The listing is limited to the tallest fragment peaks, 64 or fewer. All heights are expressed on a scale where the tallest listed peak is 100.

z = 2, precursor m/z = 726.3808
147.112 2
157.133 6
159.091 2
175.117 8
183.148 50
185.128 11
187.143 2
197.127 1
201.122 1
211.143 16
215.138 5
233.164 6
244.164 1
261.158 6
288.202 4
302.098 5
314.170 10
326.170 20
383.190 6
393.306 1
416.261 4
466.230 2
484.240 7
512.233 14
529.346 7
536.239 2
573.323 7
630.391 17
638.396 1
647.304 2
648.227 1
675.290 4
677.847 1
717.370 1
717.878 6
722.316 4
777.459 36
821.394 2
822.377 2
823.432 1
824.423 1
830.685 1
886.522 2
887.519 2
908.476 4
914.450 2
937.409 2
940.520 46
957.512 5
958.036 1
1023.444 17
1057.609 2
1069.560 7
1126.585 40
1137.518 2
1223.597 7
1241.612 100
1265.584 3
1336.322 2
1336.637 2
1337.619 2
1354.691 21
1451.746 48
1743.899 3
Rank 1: PLDGEYFTLQIR
Confidence: almost certain, 99%
Precursor error: +1.0 ppm
Matched intensity: 79%
Taxon: Homo sapiens
Measured neutral mass: 1450.747 Da
Explained peaks:
147.112 2 ?
157.133 6 ?
159.091 2 ?
175.117 8 y1
183.148 50 a2
185.128 11 ?
187.143 2 internal-TL-CO
197.127 1 internal-TL-H2O
201.122 1 ?
211.143 16 b2
215.138 5 internal-TL
233.164 6 ?
244.164 1 ?
261.158 6 ?
288.202 4 y2
302.098 5 internal-DGE
314.170 10 ?
326.170 20 b3
383.190 6 b4
393.306 1 ?
416.261 4 y3
466.230 2 ?
484.240 7 a5
512.233 14 b5
529.346 7 y4
536.239 2 ?
573.323 7 ?
630.391 17 y5
638.396 1 ?
647.304 2 a6
648.227 1 ?
675.290 4 b6
677.847 1 y11 2+
717.370 1 p-H2O 2+
717.878 6 ?
722.316 4 ?
777.459 36 y6
821.394 2 ?
822.377 2 ?
823.432 1 ?
824.423 1 ?
830.685 1 ?
886.522 2 ?
887.519 2 ?
908.476 4 ?
914.450 2 ?
937.409 2 ?
940.520 46 y7
957.512 5 ?
958.036 1 ?
1023.444 17 ?
1057.609 2 ?
1069.560 7 y8
1126.585 40 y9
1137.518 2 ?
1223.597 7 y10-H2O
1241.612 100 y10
1265.584 3 ?
1336.322 2 ?
1336.637 2 ?
1337.619 2 ?
1354.691 21 y11
1451.746 48 p
1743.899 3 ?

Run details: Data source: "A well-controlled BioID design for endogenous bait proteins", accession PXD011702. Species: Homo sapiens. Experimental condition: strain: HCT116; material: cells; treatment: doxorubicin and biotin; dose: doxorubicin 1 µM; biotin 50 µM; time: 24 h; medium: McCoy's 5A with dialyzed FBS; extract: streptavidin enrichment of biotinylated proteins. Protein cleavage by trypsin. Instrument = Q Exactive. Processing: isotope clusters collapsed and converted to charge 1; other peaks left as measured.